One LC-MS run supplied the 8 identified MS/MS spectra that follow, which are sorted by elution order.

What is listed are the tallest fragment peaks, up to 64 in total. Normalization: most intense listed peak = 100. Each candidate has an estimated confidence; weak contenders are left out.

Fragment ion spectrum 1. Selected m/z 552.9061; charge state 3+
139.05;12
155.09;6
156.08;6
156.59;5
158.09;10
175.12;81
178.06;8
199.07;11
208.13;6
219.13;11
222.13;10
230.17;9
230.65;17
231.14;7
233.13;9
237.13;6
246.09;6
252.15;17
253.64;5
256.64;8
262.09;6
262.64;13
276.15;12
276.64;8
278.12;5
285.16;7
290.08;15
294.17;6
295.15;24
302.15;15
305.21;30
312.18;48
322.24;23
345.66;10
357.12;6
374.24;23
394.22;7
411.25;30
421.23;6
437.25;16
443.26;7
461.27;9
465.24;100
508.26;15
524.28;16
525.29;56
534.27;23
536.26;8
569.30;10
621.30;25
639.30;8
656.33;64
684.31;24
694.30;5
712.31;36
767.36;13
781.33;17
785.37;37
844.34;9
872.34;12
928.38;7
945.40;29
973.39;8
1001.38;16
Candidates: {"[TMTpro]-C[Carbamidomethyl]SC[Carbamidomethyl]C[Carbamidomethyl]EMNVHR": "99%"}
Modifications: a TMTpro tag on the N-terminus, carbamidomethylation on C1, carbamidomethylation on C3 and carbamidomethylation on C4; Precursor mass error: +0.2 ppm; Explained intensity: 69%; Bond coverage: 8 of 9; Measured neutral mass: 1655.696 Da
Ion assignments: b1+ (465.24), y1+ (175.12), y5+ (656.33), y4+ (525.29), y2+ (312.18), y6+ (785.37), b3+ (712.31), cleaved tag (305.21), y3+ (411.25), y7+ (945.40), y2-NH3+ (295.15), a3+ (684.31), b2-H2O+ (534.27), a1+ (437.25), a2+ (524.28), b5+ (1001.38), internal C[Carbamidomethyl]E (290.08), y4-NH3+ (508.26), y6-H2O+ (767.36), b4+ (872.34), y1-NH3+ (158.09), a4+ (844.34), y5-NH3+ (639.30), a5+ (973.39), y3-NH3+ (394.22), y7-NH3+ (928.38), internal C[Carbamidomethyl]E-CO (262.09), internal MN (246.09), y2-H2O+ (294.17), internal VH (237.13), b3-H2O+ (694.30), y2++ (156.59)

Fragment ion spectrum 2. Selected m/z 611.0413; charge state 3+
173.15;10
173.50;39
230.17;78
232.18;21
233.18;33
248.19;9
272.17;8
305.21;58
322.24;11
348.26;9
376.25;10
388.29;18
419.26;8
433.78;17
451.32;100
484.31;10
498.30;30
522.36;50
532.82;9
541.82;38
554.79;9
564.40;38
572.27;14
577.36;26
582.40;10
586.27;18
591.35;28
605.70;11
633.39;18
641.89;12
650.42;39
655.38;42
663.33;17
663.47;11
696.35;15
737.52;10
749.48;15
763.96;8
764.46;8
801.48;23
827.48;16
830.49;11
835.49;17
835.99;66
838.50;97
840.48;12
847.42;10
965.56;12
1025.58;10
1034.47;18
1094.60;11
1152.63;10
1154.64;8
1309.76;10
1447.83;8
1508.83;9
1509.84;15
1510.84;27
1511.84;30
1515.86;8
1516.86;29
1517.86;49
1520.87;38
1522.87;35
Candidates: {"[TMTpro]-K[TMTpro]EESVQAK[TMTpro]": "99%"}
Modifications: a TMTpro tag on the N-terminus, a TMTpro tag on K1 and a TMTpro tag on K8; Precursor mass error: -0.6 ppm; Explained intensity: 33%; Bond coverage: 7 of 7; Measured neutral mass: 1830.102 Da
Ion assignments: y1+ (451.32), cleaved tag (305.21), y2+ (522.36), b6++ (655.38), y3+ (650.42), b4++ (541.82), b3++ (498.30), b5++ (591.35), y3-NH3+ (633.39), b2++ (433.78), y4+ (749.48), y6+ (965.56), y7+ (1094.60), b1+ (737.52), b6+ (1309.76), b4-H2O++ (532.82)

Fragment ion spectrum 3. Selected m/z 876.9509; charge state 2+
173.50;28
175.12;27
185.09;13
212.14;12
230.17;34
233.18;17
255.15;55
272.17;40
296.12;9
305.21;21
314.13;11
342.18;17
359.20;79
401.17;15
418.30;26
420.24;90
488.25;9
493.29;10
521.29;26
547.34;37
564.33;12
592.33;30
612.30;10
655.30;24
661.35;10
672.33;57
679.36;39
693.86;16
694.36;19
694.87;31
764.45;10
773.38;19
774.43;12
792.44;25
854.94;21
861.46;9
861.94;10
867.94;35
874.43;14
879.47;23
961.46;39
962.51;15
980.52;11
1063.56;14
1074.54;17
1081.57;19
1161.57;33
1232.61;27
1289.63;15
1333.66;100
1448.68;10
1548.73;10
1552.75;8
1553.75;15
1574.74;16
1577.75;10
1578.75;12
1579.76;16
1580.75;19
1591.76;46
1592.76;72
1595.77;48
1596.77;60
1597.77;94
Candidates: {"[TMTpro]-DTASLSTTPSESPR": "99%"}
Modifications: a TMTpro tag on the N-terminus; Precursor mass error: +0.6 ppm; Explained intensity: 59%; Bond coverage: 12 of 13; Measured neutral mass: 1751.887 Da
Ion assignments: y13+ (1333.66), b1+ (420.24), y3+ (359.20), y6+ (672.33), y2-NH3+ (255.15), y2+ (272.17), b4+ (679.36), y9+ (961.46), precursor-H2O++ (867.94), y11+ (1161.57), b3+ (592.33), y12+ (1232.61), y1+ (175.12), b2+ (521.29), b5+ (792.44), y6-NH3+ (655.30), b6+ (879.47), cleaved tag (305.21), y7+ (773.38), b8+ (1081.57), y3-NH3+ (342.18), y10+ (1074.54), internal PSES (401.17), b7-H2O+ (962.51), y8+ (874.43), b8-H2O+ (1063.56), internal PS (185.09), a3+ (564.33), b5-H2O+ (774.43), b7+ (980.52), internal PSE (314.13), b4-H2O+ (661.35), a2+ (493.29), a5+ (764.45), internal PSE-H2O (296.12), y4+ (488.25), b6-H2O+ (861.46)

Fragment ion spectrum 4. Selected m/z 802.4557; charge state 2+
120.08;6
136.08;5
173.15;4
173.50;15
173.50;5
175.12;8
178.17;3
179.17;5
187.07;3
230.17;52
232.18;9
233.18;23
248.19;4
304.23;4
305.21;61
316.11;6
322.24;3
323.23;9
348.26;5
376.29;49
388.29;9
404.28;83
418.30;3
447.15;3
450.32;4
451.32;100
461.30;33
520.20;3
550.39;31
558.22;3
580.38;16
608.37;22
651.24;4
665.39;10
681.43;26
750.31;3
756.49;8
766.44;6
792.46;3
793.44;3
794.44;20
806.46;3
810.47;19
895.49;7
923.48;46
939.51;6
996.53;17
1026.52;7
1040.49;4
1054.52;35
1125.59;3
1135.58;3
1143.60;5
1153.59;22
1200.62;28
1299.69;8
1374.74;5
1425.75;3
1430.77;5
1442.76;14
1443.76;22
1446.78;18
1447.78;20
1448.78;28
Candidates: {"[TMTpro]-VGFGEEMVK[TMTpro]": "99%"}
Modifications: a TMTpro tag on the N-terminus and a TMTpro tag on K9; Precursor mass error: +2.0 ppm; Explained intensity: 68%; Bond coverage: 8 of 8; Measured neutral mass: 1602.897 Da
Ion assignments: y1+ (451.32), b1+ (404.28), cleaved tag (305.21), a1+ (376.29), b6+ (923.48), b7+ (1054.52), b2+ (461.30), y2+ (550.39), y8+ (1200.62), y3+ (681.43), b3+ (608.37), b8+ (1153.59), b5+ (794.44), y4+ (810.47), y6+ (996.53), a3+ (580.38), b4+ (665.39), a6+ (895.49), a7+ (1026.52), a5+ (766.44), y5+ (939.51), imm. F (120.08), internal GEE (316.11), y7+ (1143.60), y7-H2O+ (1125.59), internal GEEM (447.15), y4-H2O+ (792.46), internal GE (187.07), b8-H2O+ (1135.58), precursor-H2O++ (793.44)

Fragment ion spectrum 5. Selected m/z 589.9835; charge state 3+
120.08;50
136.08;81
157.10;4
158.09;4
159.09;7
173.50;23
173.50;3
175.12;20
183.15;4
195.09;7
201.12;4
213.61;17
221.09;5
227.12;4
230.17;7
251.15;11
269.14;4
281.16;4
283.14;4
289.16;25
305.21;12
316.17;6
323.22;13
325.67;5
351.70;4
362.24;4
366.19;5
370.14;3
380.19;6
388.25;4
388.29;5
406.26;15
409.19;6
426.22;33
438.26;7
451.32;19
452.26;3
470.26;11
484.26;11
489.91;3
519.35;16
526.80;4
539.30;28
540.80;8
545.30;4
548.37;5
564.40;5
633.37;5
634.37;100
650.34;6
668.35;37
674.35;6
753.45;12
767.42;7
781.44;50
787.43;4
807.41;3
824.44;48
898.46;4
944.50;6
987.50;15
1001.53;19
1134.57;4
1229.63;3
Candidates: {"[TMTpro]-TLDFYGVELHGGR": "99%"}
Modifications: a TMTpro tag on the N-terminus; Precursor mass error: +0.6 ppm; Explained intensity: 76%; Bond coverage: 11 of 12; Measured neutral mass: 1766.929 Da
Ion assignments: b3+ (634.37), imm. Y (136.08), b4+ (781.44), imm. F (120.08), y8+ (824.44), y6+ (668.35), y4+ (426.22), y5+ (539.30), y3+ (289.16), y1+ (175.12), b6+ (1001.53), y4++ (213.61), b2+ (519.35), b1+ (406.26), y9+ (987.50), cleaved tag (305.21), a4+ (753.45), internal LH (251.15), internal HG (195.09), y7+ (767.42), y4-NH3+ (409.19), y6-H2O+ (650.34), b5+ (944.50), internal ELH (380.19), internal YG (221.09), y6-H2O++ (325.67), internal GV (157.10), y10+ (1134.57), y1-NH3+ (158.09), b8+ (1229.63), y8-NH3+ (807.41)

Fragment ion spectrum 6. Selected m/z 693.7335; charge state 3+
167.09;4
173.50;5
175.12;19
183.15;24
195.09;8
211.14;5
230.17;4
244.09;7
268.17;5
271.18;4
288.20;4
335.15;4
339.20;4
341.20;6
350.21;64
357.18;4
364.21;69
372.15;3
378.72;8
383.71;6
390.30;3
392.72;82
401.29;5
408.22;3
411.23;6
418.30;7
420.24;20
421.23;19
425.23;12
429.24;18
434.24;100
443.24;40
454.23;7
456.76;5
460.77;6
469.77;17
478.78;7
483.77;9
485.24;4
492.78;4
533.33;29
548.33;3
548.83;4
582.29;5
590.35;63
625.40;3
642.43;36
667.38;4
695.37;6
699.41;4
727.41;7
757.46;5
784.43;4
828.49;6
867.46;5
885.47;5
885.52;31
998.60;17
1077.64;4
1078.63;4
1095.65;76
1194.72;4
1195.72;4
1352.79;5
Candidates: {"[TMTpro]-LDGHGTVPLGADQILLR": "99%"}
Modifications: a TMTpro tag on the N-terminus; Precursor mass error: -1.1 ppm; Explained intensity: 77%; Bond coverage: 15 of 16; Measured neutral mass: 2078.179 Da
Ion assignments: b6-H2O++ (434.24), b5++ (392.72), y10+ (1095.65), b4++ (364.21), b3+ (590.35), b6++ (443.24), y5+ (642.43), y8+ (885.52), b2+ (533.33), internal PL-CO (183.15), y1+ (175.12), y9+ (998.60), b7-H2O++ (483.77), internal GH (195.09), b4+ (727.41), internal PLGAD (454.23), b1+ (418.30), internal DQ (244.09), b5-H2O++ (383.71), y7+ (828.49), internal PLG (268.17), internal PLGADQ (582.29), b6-H2O+ (867.46), y6+ (757.46), internal PL (211.14), y3+ (401.29), b6+ (885.47), y13+ (1352.79), y11+ 13C (1195.72), a4+ (699.41), internal DQI (357.18), b5+ (784.43), internal GH-CO (167.09), internal PLGA (339.20), y10-NH3+ (1078.63), y11+ (1194.72), b7++ (492.78), y2+ (288.20), y2-NH3+ (271.18), y10++ 13C (548.83), y10-H2O+ (1077.64), a1+ (390.30), y10++ (548.33), y5-NH3+ (625.40), internal GADQ (372.15)

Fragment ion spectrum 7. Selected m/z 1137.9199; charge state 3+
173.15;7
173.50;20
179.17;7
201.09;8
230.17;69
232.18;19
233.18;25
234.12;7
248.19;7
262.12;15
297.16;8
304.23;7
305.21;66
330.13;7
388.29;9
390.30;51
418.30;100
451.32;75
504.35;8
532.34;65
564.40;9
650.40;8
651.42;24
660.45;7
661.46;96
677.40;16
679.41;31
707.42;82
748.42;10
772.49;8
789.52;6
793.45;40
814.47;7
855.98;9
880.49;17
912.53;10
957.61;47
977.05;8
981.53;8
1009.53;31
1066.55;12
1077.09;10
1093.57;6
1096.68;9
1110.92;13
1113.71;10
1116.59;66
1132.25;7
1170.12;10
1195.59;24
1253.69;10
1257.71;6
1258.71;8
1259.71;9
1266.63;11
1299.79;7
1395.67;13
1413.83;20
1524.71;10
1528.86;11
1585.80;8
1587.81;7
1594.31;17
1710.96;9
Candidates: {"[TMTpro]-LNFNSEGEAEELM[Oxidation]VDNWRPAQPLK[TMTpro]": "99%"}
Modifications: a TMTpro tag on the N-terminus, oxidation on M13 and a TMTpro tag on K24; Precursor mass error: -1.4 ppm; Explained intensity: 75%; Bond coverage: 21 of 23; Measured neutral mass: 3410.738 Da
Ion assignments: b1+ (418.30), y3+ (661.46), y9++ (707.42), y1+ (451.32), cleaved tag (305.21), precursor-CH4SO+++ (1116.59), b2+ (532.34), a1+ (390.30), y6+ (957.61), b4+ (793.45), b3+ (679.41), b6+ (1009.53), b8+ (1195.59), a3+ (651.42), y9+ (1413.83), b5+ (880.49), internal NF (262.12), b10+ (1395.67), b7+ (1066.55), b9+ (1266.63), y10+ (1528.86), y7+ (1113.71), b11+ (1524.71), y2+ (564.40), y7-NH3+ (1096.68), y12-CH4SO+ (1710.96), internal PAQ (297.16), y4-NH3+ (772.49), a2+ (504.35), a6+ (981.53), internal EA (201.09), y8++ (650.40), precursor-NH3+++ (1132.25), internal EAE (330.13), y11++ (814.47), y8+ (1299.79), internal NF-CO (234.12), y4+ (789.52)

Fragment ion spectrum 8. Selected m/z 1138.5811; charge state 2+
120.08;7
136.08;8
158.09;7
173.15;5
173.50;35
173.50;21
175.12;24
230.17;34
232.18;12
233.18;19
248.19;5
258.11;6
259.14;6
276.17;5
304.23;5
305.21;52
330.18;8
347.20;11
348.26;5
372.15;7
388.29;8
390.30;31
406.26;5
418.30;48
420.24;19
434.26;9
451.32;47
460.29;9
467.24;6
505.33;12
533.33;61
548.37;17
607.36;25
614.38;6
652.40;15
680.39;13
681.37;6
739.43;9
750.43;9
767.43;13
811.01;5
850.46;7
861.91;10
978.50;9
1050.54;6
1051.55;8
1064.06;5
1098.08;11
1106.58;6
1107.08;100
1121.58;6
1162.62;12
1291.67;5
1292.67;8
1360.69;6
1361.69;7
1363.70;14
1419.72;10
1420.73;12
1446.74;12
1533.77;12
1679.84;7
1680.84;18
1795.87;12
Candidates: {"[TMTpro]-LDFSM[Oxidation]AEALNQEFLATR": "99%"}
Modifications: a TMTpro tag on the N-terminus and oxidation on M5; Precursor mass error: -0.1 ppm; Explained intensity: 44%; Bond coverage: 12 of 16; Measured neutral mass: 2275.148 Da
Ion assignments: b2+ (533.33), cleaved tag (305.21), b1+ (418.30), a1+ (390.30), y5+ (607.36), y1+ (175.12), a3+ (652.40), b4+ (767.43), b3+ (680.39), a2+ (505.33), y10+ (1162.62), y3+ (347.20), a4+ (739.43), y8+ (978.50), y4+ (460.29), y3-NH3+ (330.18), imm. F (120.08), y1-NH3+ (158.09), b5-CH4SO+ (850.46), y15-CH4SO+ (1679.84), internal NQE (372.15), b8-CH4SO+ (1121.58), precursor-CH4SO++ (1106.58), y2-NH3+ (259.14), b7-CH4SO+ (1050.54), y2+ (276.17), y11+ (1291.67)

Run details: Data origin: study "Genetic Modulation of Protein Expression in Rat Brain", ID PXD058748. Source organism: Rattus norvegicus. The sample: material: whole brain. Protease: trypsin. Instrument: Orbitrap Fusion, HCD.